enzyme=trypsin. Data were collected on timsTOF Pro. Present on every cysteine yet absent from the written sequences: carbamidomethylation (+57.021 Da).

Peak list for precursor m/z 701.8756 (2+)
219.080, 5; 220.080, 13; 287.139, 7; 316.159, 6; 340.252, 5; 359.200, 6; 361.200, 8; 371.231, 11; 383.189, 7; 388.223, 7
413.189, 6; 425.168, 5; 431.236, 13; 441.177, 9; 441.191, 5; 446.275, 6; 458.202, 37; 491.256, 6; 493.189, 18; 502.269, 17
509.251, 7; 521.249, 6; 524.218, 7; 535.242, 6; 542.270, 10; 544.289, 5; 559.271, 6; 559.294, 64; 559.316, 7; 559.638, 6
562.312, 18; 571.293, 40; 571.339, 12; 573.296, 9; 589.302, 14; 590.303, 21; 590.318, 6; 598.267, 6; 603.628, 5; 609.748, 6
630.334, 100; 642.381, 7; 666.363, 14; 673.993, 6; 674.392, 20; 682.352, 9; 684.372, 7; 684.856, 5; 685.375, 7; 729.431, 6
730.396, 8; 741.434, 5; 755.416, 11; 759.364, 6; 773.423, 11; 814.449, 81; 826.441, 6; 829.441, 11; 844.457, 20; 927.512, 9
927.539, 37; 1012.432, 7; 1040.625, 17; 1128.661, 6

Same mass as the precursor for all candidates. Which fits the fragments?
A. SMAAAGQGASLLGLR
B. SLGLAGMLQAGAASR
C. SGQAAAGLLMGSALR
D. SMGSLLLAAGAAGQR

Final answer: D, SMGSLLLAAGAAGQR. Matched b and y ions per candidate: 1 for A, 3 for B, 1 for C and 11 for D.

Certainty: 99%
Fragment assignments: b2 (219.08); internal GSLL (371.23); y4 (431.24); b5-H2O (458.20); y5 (502.27); y6-NH3 (542.27); y6 (559.29); b6-H2O (571.29); b6 (589.30); y7 (630.33); b7-H2O (684.37); b8-H2O (755.42); b8 (773.42); y9 (814.45); b9-H2O (826.44); b9 (844.46); y10 (927.54); y11 (1040.63)